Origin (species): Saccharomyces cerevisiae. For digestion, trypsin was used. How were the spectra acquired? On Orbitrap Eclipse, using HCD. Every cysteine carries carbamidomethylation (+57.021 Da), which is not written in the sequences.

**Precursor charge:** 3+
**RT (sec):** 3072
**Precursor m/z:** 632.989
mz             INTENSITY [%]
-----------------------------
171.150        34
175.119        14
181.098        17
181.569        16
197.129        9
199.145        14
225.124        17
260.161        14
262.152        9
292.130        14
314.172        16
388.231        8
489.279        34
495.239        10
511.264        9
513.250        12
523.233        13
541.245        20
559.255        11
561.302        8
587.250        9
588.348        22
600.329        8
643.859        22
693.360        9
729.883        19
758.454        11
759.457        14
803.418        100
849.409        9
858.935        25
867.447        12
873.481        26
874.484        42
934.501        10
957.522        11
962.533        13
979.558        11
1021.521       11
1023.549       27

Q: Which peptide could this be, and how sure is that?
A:
1. YQFGDDREVLLK[Acetyl]ESR: 99%

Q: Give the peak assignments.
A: 175.119: y1 | 262.152: y2 | 561.302: y4 | 643.859: y10^2 | 729.883: y12^2 | 803.418: y13^2 | 867.447: y14^2 | 292.130: b2 | 858.935: y14-17^2

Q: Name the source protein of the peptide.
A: [NU+] prion formation protein 1 (NEW1, Q08972), residues 905 to 919.